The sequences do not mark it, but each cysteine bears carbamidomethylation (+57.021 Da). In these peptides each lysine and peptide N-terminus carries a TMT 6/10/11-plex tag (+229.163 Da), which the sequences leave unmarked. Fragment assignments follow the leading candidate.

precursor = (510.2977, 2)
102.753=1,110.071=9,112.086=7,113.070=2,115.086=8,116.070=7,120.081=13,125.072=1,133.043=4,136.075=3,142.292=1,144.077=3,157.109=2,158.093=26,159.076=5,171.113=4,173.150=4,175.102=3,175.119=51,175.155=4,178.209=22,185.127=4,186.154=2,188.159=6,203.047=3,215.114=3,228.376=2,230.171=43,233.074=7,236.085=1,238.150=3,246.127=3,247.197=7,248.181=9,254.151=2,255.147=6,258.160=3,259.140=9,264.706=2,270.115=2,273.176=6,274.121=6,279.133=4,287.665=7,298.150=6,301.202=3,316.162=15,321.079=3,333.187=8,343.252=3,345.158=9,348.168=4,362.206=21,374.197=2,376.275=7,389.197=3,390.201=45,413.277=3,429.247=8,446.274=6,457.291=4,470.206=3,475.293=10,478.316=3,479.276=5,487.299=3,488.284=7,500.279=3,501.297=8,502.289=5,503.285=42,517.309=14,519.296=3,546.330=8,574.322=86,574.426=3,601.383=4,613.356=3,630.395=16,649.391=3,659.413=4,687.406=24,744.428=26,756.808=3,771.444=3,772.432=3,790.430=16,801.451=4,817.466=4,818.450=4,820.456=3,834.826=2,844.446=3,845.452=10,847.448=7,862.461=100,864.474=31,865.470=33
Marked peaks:
  112.086 imm R-NH3
  133.043 imm C(cam)
  157.109 y(1)-H2O+
  158.093 y(1)-NH3+
  159.076 internal GT
  171.113 internal LG
  175.119 y(1)+
  185.127 internal LA
  230.171 tag ion
  258.160 y(2)-H2O+
  259.140 y(2)-NH3+
  316.162 y(3)-NH3+
  333.187 y(3)+
  362.206 a(1)+
  390.201 b(1)+
  429.247 y(4)-NH3+
  446.274 y(4)+
  475.293 a(2)+
  500.279 y(5)-NH3+
  501.297 prec-H2O++
  503.285 b(2)+
  517.309 y(5)+
  546.330 a(3)+
  574.322 b(3)+
  630.395 y(6)+
  659.413 a(4)+
  687.406 b(4)+
  744.428 b(5)+
Ranking:
1. CLALGTR, probability 0.99
Mods: only the fixed ones
Chemical formula: C40[13C]4H79N12[15N]O12S
Calculated monoisotopic mass: 1018.5796 Da
Bonds covered: 6 of 6
Stretches of unproven order: none

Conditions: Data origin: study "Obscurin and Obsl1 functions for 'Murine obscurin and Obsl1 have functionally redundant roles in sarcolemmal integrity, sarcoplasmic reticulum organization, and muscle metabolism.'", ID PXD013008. The sample analysed here came from Mus musculus. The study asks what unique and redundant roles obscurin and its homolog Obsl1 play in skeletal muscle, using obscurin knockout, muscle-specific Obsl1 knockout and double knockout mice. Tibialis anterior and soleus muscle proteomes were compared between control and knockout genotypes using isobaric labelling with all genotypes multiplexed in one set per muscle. Whole muscle lysed, acto-myosin removed by precipitation, trypsin digest, isobaric TMT labelling, pooled and fractionated by high pH reverse phase; nano UPLC C18 on Orbitrap with HCD and EThcD fragmentation. Recorded for this sample: run type: fraction series; material: soleus muscle. Proteolysis: trypsin. MS2 spectra: HCD, acquired on LTQ Orbitrap Elite.